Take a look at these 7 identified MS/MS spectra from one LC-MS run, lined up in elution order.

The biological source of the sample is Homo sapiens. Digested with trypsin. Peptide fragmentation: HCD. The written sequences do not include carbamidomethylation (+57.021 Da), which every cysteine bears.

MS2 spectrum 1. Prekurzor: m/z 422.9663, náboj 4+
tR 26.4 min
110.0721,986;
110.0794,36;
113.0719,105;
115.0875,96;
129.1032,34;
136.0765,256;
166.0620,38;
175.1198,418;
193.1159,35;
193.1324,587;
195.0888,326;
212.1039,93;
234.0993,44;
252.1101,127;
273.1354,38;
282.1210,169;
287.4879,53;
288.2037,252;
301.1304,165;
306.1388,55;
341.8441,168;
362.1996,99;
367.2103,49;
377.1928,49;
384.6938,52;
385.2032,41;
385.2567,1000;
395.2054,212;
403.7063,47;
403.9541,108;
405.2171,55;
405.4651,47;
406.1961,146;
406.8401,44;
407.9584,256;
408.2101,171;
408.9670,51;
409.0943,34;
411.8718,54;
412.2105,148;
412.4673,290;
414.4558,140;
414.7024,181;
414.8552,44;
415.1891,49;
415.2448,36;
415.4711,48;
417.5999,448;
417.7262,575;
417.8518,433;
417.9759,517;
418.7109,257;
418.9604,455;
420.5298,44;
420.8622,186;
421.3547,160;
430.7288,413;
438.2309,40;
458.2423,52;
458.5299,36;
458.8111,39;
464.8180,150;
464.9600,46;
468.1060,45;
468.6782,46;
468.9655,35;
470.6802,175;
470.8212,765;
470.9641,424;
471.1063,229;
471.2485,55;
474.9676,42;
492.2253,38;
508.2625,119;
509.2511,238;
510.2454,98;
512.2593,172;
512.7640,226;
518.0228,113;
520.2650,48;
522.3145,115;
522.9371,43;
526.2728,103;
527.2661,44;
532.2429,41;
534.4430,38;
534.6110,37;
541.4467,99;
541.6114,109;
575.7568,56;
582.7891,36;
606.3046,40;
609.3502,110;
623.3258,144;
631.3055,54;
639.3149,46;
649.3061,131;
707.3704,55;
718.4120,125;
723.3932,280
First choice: HGSLN[Deamidated]RYHNSHPLR
Confidence: 95%
Next best: n/a
Mods: deamidation on N5
Explained peaks:
* 110.0721 = imm H
* 136.0765 = imm Y
* 175.1198 = y1
* 193.1324 = y3++
* 195.0888 = b2
* 282.1210 = b3
* 287.4879 = y7+++
* 288.2037 = y2
* 341.8441 = y8+++
* 362.1996 = y6++
* 367.2103 = a4
* 377.1928 = b4-H2O
* 385.2567 = y3
* 395.2054 = b4
* 406.1961 = b7-H2O++
* 418.7109 = precursor-NH3++++
* 418.9604 = precursor-NH3++++ isotope
* 430.7288 = y7++
* 492.2253 = b5-H2O
* 512.2593 = y8++
* 522.3145 = y4
* 532.2429 = b9-NH3++
* 575.7568 = b10-NH3++
* 609.3502 = y5
* 639.3149 = y10-NH3++
* 649.3061 = b6-NH3
* 723.3932 = y6

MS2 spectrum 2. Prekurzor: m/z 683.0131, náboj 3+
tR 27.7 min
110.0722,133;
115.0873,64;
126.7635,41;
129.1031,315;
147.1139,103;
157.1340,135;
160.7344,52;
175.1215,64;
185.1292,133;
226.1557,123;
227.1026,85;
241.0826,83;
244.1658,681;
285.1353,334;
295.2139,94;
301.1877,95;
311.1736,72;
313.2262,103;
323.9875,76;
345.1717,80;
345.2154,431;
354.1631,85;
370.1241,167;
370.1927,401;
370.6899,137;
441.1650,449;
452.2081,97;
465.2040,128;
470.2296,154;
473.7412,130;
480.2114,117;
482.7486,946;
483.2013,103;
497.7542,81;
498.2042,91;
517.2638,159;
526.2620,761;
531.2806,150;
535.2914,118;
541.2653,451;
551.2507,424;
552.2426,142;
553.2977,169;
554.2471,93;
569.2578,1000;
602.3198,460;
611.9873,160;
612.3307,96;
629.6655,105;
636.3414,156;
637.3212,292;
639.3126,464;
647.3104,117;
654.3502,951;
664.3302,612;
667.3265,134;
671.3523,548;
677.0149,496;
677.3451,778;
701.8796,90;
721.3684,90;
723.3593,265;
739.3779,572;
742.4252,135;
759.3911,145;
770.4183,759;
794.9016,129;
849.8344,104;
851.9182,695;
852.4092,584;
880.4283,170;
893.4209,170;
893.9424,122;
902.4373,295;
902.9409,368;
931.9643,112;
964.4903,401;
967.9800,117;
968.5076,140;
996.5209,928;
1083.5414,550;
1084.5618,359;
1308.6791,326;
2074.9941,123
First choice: RRSRDVPESPQHAADTPK
Confidence: 90%
Next best: n/a
Mods: none
Explained peaks:
* 110.0722 = imm H
* 129.1031 = y1-H2O
* 147.1139 = y1
* 226.1557 = y2-H2O
* 227.1026 = int(PE)
* 244.1658 = y2
* 345.2154 = y3
* 370.1927 = y7++
* 473.7412 = y9-H2O++
* 482.7486 = y9++
* 517.2638 = y10-H2O++
* 526.2620 = y10++
* 531.2806 = y5
* 602.3198 = y6
* 639.3126 = y12++
* 654.3502 = b5-NH3
* 677.0149 = precursor-H2O+++
* 677.3451 = precursor-NH3+++
* 721.3684 = y7-H2O
* 739.3779 = y7
* 851.9182 = b15++
* 893.9424 = b16-NH3++
* 902.4373 = b16++
* 902.9409 = b16++ isotope
* 964.4903 = y9
* 996.5209 = b8
* 1308.6791 = b11

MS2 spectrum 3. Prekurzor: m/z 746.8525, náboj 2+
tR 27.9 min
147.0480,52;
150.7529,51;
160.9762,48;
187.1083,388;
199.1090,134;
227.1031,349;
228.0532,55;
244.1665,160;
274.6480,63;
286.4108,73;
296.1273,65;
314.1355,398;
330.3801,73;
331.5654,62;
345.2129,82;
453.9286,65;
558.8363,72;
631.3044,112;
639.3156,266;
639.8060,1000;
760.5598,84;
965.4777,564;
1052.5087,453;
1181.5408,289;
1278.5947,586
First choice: DVPESPQ[Deamidated]HAADTPK
Confidence: 90%
Next best: n/a
Mods: deamidation on Q7
Explained peaks:
* 187.1083 = a2
* 199.1090 = int(TP)
* 227.1031 = int(PE)
* 244.1665 = y2
* 296.1273 = int(PES-H2O)
* 314.1355 = int(PES)
* 345.2129 = y3
* 639.8060 = y12++
* 965.4777 = y9
* 1052.5087 = y10
* 1181.5408 = y11
* 1278.5947 = y12

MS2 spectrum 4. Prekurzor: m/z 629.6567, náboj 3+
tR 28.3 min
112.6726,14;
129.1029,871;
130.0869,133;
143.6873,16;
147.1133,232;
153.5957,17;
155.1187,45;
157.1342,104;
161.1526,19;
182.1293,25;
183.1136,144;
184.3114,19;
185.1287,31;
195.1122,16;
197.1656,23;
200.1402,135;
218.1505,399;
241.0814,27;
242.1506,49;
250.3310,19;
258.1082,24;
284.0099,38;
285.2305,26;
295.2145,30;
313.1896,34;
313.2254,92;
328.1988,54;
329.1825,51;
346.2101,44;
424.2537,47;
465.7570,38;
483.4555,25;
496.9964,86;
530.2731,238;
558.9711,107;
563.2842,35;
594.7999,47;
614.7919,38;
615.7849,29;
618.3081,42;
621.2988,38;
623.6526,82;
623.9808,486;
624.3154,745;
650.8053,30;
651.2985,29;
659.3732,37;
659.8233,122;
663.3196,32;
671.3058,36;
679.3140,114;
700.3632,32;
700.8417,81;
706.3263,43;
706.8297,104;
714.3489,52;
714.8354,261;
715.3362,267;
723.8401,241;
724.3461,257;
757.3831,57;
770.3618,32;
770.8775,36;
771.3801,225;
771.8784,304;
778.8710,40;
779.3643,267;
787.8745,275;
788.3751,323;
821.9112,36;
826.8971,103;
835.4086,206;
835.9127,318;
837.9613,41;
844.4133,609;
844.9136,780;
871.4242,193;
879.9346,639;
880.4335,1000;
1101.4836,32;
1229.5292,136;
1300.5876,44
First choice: KAIQEEEERDQ[Deamidated]ALQAK
Confidence: 99%
Next best: n/a
Mods: deamidation on Q11
Explained peaks:
* 129.1029 = y1-H2O
* 130.0869 = y1-NH3
* 147.1133 = y1
* 157.1342 = int(AI-CO)
* 182.1293 = b2-H2O
* 183.1136 = b2-NH3
* 185.1287 = int(AI)
* 200.1402 = b2
* 218.1505 = y2
* 242.1506 = int(IQ)
* 258.1082 = int(QE)
* 285.2305 = a3
* 295.2145 = b3-H2O
* 313.1896 = int(AIQ)
* 313.2254 = b3
* 328.1988 = y3-H2O
* 329.1825 = y3-NH3
* 346.2101 = y3
* 424.2537 = b4-NH3
* 465.7570 = y8++
* 530.2731 = y9++
* 594.7999 = y10++
* 614.7919 = b10++
* 623.6526 = precursor-H2O+++
* 623.9808 = precursor-NH3+++
* 624.3154 = precursor-NH3+++ isotope
* 650.8053 = y11-NH3++
* 659.3732 = y6
* 679.3140 = b11++
* 706.3263 = b12-NH3++
* 714.8354 = b12++
* 715.3362 = y12-NH3++
* 723.8401 = y12++
* 724.3461 = y12++ isotope
* 757.3831 = y7-NH3
* 771.3801 = b13++
* 771.8784 = b13++ isotope
* 778.8710 = y13-H2O++
* 779.3643 = y13-NH3++
* 787.8745 = y13++
* 788.3751 = y13++ isotope
* 826.8971 = b14-NH3++
* 835.4086 = b14++
* 835.9127 = b14++ isotope
* 844.4133 = y14++
* 844.9136 = y14++ isotope
* 871.4242 = y15-NH3++
* 879.9346 = y15++
* 880.4335 = y15++ isotope

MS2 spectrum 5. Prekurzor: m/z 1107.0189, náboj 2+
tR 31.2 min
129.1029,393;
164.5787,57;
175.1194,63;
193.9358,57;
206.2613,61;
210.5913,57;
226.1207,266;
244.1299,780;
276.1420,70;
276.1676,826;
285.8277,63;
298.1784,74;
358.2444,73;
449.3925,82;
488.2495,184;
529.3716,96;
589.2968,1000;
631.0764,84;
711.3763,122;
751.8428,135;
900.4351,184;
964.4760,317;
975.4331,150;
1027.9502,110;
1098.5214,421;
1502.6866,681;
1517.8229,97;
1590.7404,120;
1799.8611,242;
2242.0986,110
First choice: [Acetyl]-QDKPLSPAGSSQEAADTPDTR
Confidence: 90%
Next best: n/a
Mods: acetylation on the N-terminus
Explained peaks:
* 175.1194 = y1
* 226.1207 = int(PAG)
* 244.1299 = int(DK)
* 276.1676 = y2
* 298.1784 = int(PLS)
* 488.2495 = y4
* 589.2968 = y5
* 711.3763 = b6
* 751.8428 = y15++
* 900.4351 = y18++
* 964.4760 = y19++
* 975.4331 = y9
* 1098.5214 = precursor-NH3++
* 1502.6866 = y15
* 1799.8611 = y18

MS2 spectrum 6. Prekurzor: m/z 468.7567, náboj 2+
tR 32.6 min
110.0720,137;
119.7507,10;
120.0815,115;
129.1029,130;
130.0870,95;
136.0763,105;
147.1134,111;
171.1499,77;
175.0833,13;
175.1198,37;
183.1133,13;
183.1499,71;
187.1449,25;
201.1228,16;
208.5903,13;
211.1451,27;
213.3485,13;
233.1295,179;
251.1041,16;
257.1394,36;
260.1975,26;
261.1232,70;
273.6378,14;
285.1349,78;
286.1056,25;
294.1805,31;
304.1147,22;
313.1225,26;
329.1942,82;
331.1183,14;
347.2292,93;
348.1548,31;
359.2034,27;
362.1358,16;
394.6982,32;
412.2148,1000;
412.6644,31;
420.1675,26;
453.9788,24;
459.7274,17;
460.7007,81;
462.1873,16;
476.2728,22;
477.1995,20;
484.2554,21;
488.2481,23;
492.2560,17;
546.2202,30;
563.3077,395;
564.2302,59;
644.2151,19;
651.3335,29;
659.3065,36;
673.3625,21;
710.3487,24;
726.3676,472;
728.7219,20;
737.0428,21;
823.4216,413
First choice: IPYSESIK
Confidence: 99%
Next best: n/a
Mods: none
Explained peaks:
* 129.1029 = y1-H2O
* 130.0870 = y1-NH3
* 136.0763 = imm Y
* 147.1134 = y1
* 183.1133 = int(SI-H2O)
* 183.1499 = a2
* 201.1228 = int(SI)
* 211.1451 = b2
* 233.1295 = int(PY-CO)
* 251.1041 = int(YS)
* 260.1975 = y2
* 261.1232 = int(PY)
* 286.1056 = int(SES-H2O)
* 304.1147 = int(SES)
* 347.2292 = y3
* 348.1548 = int(PYS)
* 412.2148 = y7++
* 476.2728 = y4
* 477.1995 = int(PYSE)
* 563.3077 = y5
* 564.2302 = int(PYSES)
* 659.3065 = b6-H2O
* 726.3676 = y6
* 823.4216 = y7

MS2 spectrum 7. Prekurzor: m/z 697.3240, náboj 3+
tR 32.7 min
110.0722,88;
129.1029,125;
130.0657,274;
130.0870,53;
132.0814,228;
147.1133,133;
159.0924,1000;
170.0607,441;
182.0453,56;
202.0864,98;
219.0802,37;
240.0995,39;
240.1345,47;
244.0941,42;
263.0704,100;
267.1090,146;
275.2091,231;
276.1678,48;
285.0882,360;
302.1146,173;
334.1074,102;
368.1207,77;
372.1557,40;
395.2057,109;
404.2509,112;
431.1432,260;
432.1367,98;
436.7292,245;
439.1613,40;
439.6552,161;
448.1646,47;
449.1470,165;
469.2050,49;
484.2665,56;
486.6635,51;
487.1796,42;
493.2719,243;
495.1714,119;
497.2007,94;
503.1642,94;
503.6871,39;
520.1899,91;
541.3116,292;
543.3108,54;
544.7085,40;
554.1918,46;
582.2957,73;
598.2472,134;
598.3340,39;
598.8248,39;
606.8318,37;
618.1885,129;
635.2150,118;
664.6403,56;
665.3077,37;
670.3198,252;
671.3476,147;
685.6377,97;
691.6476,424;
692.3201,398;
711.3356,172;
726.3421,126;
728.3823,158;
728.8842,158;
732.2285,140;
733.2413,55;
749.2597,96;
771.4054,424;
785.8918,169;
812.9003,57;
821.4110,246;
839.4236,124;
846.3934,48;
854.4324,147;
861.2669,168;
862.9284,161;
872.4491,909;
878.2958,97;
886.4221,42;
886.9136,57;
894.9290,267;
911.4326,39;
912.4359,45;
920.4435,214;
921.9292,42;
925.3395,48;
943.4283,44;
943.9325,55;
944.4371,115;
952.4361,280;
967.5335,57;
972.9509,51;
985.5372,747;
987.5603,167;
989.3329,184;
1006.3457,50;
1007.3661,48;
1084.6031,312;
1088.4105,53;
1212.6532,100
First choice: WDM[Oxidation]ADNEQVLTTEHEKK
Confidence: 99%
Next best: n/a
Mods: oxidation on M3
Explained peaks:
* 110.0722 = imm H
* 129.1029 = y1-H2O
* 130.0870 = y1-NH3
* 147.1133 = y1
* 159.0924 = imm W
* 219.0802 = int(M[Oxidation]A)
* 244.0941 = int(NE)
* 263.0704 = int(DM[Oxidation])
* 267.1090 = int(EH)
* 275.2091 = y2
* 302.1146 = b2
* 334.1074 = int(DM[Oxidation]A)
* 372.1557 = int(NEQ)
* 395.2057 = int(HEK)
* 404.2509 = y3
* 431.1432 = b3-H2O
* 436.7292 = y7++
* 449.1470 = b3
* 469.2050 = int(TTEH)
* 484.2665 = y8-H2O++
* 487.1796 = int(DNEQ)
* 493.2719 = y8++
* 497.2007 = int(TEHE)
* 520.1899 = b4
* 541.3116 = y4
* 606.8318 = y10++
* 635.2150 = b5
* 691.6476 = precursor-NH3+++
* 728.3823 = y12++
* 728.8842 = y12++ isotope
* 732.2285 = b6-NH3
* 749.2597 = b6
* 771.4054 = y6
* 785.8918 = y13++
* 812.9003 = y14-NH3++
* 821.4110 = y14++
* 854.4324 = y7-H2O
* 861.2669 = b7-NH3
* 862.9284 = y15-CH4SO++
* 872.4491 = y7
* 878.2958 = b7
* 886.4221 = y15-NH3++
* 894.9290 = y15++
* 920.4435 = y16-CH4SO++
* 943.4283 = y16-H2O++
* 943.9325 = y16-NH3++
* 944.4371 = y16-NH3++ isotope
* 952.4361 = y16++
* 967.5335 = y8-H2O
* 985.5372 = y8
* 989.3329 = b8-NH3
* 1084.6031 = y9
* 1088.4105 = b9-NH3
* 1212.6532 = y10